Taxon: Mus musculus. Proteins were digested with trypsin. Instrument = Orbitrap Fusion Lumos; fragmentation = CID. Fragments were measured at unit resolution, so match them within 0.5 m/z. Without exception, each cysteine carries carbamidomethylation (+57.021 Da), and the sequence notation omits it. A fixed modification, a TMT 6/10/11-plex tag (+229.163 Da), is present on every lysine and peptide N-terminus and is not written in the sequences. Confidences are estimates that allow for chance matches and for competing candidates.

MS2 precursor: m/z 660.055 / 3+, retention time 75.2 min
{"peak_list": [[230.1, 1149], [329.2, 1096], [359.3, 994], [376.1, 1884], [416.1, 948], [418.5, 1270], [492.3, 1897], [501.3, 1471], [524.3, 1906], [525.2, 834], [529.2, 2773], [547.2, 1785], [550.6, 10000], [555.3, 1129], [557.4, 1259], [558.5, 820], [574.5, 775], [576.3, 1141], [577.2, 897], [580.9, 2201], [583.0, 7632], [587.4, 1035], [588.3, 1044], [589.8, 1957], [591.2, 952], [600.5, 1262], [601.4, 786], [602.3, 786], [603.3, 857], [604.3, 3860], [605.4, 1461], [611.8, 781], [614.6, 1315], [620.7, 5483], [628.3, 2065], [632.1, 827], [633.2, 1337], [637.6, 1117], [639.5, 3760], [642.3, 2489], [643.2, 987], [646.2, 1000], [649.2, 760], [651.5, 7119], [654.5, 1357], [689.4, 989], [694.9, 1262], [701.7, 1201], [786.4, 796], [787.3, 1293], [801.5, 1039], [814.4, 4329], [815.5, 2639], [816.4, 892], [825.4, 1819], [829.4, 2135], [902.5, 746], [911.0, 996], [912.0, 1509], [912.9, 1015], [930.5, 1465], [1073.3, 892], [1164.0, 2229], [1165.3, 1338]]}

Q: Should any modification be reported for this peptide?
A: No modification to report.

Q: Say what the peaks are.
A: y5 801.5 | y6 +E 930.5 | y8^2 +PH 583.0 | y9^2 +L 639.5 | b1 +V 329.2 | b3 +FQ 604.3 | b5 +PL 814.4 | b8^2 +PHE 589.8 | b10^3 +NK 550.6 | b12^3 +PL 620.7 | b9-H2O^2 637.6 | a3 576.3 | a5 786.4 | y12^2 or b10^2 825.4 | b3 M+1 605.4 | b5 M+1 815.5

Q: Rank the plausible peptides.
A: VFQPLPHENKPLT [secure]

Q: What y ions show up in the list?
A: y5, y6, y8 and y9.

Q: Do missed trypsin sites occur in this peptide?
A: No, none.

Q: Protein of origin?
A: Cystatin-B (Cstb, Q62426), residues 69 to 81.